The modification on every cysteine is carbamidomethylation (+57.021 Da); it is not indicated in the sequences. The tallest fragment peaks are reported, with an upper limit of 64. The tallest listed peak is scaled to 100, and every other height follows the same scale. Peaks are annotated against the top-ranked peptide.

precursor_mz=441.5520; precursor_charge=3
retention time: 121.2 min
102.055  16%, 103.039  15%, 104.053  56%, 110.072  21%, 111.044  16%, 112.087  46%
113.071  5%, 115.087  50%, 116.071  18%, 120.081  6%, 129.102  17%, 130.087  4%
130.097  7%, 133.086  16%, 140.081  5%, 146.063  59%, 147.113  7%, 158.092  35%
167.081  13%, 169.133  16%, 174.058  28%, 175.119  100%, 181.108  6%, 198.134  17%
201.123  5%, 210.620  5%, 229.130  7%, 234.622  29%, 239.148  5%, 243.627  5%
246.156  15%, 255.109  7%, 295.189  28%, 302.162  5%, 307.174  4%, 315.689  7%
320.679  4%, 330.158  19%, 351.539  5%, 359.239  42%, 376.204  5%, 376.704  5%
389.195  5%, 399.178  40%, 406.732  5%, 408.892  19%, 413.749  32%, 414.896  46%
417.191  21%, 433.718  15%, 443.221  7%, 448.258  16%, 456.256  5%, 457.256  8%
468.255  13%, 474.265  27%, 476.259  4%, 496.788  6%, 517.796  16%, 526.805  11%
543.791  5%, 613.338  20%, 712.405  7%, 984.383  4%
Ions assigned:
104.053 immonium M
112.087 immonium R-NH3
146.063 a1
158.092 y1-NH3
174.058 b1
175.119 y1
229.130 y2-NH3
246.156 y2
302.162 a2
307.174 y5-NH3++
315.689 y5++
330.158 b2
359.239 y3
376.204 b6-H3PO4++
399.178 b3-H3PO4
408.892 parent-H3PO4+++
413.749 y7++
433.718 b7-H3PO4++
448.258 y8-H3PO4++
456.256 y4-H2O
468.255 internal-PVRD
474.265 y4
613.338 y5-NH3
712.405 y6-NH3
Proposed peptide: (+42.01)-MRS(+79.97)PVRDLAR
Confidence: 99%
Alternative assignments: none
Formula: C51H92N19O18PS | Mass error: +1.2 ppm | Explained intensity: 56% | Bond coverage: 8 of 9 | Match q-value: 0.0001 | Residues whose order the peaks leave open: P4-V5

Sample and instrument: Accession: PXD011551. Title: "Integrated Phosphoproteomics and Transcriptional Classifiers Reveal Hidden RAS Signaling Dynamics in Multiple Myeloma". Sampled organism(s): Homo sapiens. Experimental condition: health: multiple myeloma; strain: MM.1S; extract: phosphopeptide enrichment (Fe3+-IMAC). Protease used: trypsin. Acquisition: HCD on Q Exactive Plus.